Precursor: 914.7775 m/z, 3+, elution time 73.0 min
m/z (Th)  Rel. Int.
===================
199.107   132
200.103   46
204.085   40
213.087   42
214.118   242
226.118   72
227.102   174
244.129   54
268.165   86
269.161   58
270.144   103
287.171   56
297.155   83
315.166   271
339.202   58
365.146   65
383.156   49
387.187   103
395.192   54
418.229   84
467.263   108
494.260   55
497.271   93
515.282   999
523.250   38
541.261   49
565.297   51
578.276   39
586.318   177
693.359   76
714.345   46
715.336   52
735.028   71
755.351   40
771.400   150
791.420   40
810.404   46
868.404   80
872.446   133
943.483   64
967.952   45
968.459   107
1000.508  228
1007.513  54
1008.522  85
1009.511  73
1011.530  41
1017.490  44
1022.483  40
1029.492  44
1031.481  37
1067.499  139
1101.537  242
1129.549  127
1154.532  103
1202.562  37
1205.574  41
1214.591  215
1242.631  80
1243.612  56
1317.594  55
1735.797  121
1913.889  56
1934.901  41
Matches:
* AAATPEPAVAQPDSTALEGATGQAPPSSK and a sodium ion in place of a proton (+21.982 Da), position not fixed by the fragments - 90%
Species: Mus musculus
Observed mass: 2741.311 Da
Annotation: 515.28 y5, 315.17 b4, 1101.54 y23^2, 214.12 b3, 1000.51 y11, 1214.59 y25^2, 586.32 y6, 227.10 PE internal, 771.40 y8, 872.45 y9, 199.11 TP internal, 1129.55 y12, 1735.80 y18, 467.26 PAVAQ internal, 270.14 ATP internal, 497.27 y5-H2O, 268.17 PAV internal, 418.23 y4, 297.16 b4-H2O, 1242.63 y13, 868.40 y18^2, 226.12 QP internal, 943.48 y10, 339.20 PAVA internal, 287.17 a4, 494.26 PEPAV internal, 244.13 AAT internal, 1007.51 b11, 395.19 PEPA internal, 565.30 PEPAVA internal, 541.26 b6, 200.10 AQ internal, 967.95 y20^2, 1017.49 y21^2, 1205.57 y25-H2O^2, 1934.90 y20, 523.25 b6-H2O

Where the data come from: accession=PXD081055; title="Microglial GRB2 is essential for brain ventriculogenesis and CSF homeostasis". The sample derives from Mus musculus. The proteins underwent trypsin digestion. For these measurements the instrument was Q Exactive Plus and fragmentation was done by HCD.